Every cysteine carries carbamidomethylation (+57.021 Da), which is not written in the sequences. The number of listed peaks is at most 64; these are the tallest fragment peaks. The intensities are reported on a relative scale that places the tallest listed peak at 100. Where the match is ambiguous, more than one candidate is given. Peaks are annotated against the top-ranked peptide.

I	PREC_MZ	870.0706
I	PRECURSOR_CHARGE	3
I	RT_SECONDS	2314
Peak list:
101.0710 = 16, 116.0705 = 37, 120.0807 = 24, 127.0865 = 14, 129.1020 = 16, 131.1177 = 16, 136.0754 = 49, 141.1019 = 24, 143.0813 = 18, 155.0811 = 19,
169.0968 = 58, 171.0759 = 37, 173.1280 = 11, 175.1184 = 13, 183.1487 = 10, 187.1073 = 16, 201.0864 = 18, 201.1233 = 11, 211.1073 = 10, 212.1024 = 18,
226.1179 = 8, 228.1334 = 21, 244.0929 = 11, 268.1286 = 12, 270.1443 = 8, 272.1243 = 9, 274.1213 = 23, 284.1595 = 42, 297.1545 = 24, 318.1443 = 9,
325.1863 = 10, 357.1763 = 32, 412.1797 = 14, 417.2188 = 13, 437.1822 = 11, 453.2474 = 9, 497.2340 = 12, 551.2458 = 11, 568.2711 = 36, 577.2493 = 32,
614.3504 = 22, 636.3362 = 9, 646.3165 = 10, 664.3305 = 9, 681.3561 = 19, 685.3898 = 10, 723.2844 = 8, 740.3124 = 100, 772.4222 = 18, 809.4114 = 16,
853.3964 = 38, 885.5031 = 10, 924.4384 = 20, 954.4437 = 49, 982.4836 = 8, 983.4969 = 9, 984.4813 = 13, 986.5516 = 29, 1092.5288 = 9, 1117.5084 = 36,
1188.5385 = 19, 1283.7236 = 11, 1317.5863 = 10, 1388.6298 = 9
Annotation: 740.3124 = y5 | 169.0968 = internal PA | 954.4437 = y7 | 136.0754 = immonium Y | 853.3964 = y6 | 568.2711 = b5 | 1117.5084 = y8 | 357.1763 = b3 | 577.2493 = y4 | 297.1545 = internal PAQ | 141.1019 = internal PA-CO | 228.1334 = b2 | 924.4384 = b8 | 1188.5385 = y9 | 681.3561 = b6 | 212.1024 = internal PN | 201.0864 = internal AE | 101.0710 = immonium Q | 809.4114 = b7 | 412.1797 = internal QDPA | 175.1184 = y1 | 417.2188 = y3 | 497.2340 = internal PAQAE | 437.1822 = internal IYC | 244.0929 = internal NE | 551.2458 = b5-NH3 | 211.1073 = b2-NH3 | 325.1863 = internal PNI | 1317.5863 = y10 | 453.2474 = internal PNIQ | 664.3305 = b6-NH3 | 272.1243 = internal AEA | 1092.5288 = b10 | 1388.6298 = y11 | 723.2844 = y5-NH3
Interpretation: LNEPNIQDPAQAEAYTIYCQNR 0.99
Modifications: only the fixed ones | Elemental formula: C111H170N32O39S | Calculated monoisotopic mass: 2607.2024 Da | Precursor error: -4.7 ppm | Explained intensity: 62% | Protein match: SUMO-conjugating enzyme UBC9 (UBE2I, P63279) | Taxon: Homo sapiens | Observed mass: 2607.190 Da | Residues the ladder does not order: L1-N2, P4-N5, P9-A10, Q20-N21

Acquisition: Origin (species): Homo sapiens. Experimental condition: run type: fraction series; strain: MHCC97H; material: cells; health: hepatocellular carcinoma; method: Q Exactive, data-dependent LC-MS/MS. Method used for fragmentation: HCD.